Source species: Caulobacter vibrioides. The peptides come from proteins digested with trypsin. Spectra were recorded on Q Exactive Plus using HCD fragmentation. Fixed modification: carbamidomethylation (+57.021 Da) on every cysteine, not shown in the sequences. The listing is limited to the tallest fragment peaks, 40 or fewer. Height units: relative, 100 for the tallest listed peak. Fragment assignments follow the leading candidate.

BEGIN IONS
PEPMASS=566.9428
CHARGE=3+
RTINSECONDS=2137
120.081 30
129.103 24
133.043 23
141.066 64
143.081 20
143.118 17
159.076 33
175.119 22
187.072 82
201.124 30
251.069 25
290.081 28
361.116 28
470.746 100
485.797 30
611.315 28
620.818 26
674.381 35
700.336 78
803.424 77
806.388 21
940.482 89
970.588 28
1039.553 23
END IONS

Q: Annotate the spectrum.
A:
m/z 133.04: immonium C(cam)
m/z 159.08: a2+
m/z 175.12: y1+
m/z 187.07: b2+
m/z 290.08: int CE
m/z 361.12: int CEA
m/z 470.75: y8++
m/z 611.32: y11-H2O++
m/z 674.38: y6+
m/z 700.34: y12++
m/z 803.42: y7+
m/z 940.48: y8+
m/z 1039.55: y9+

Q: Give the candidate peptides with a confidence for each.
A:
1) ADLCEAVHEEVGLTR: high

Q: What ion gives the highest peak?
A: m/z 470.746 is identified as y8++, representing the last 8 residues (HEEVGLTR), charge 2+.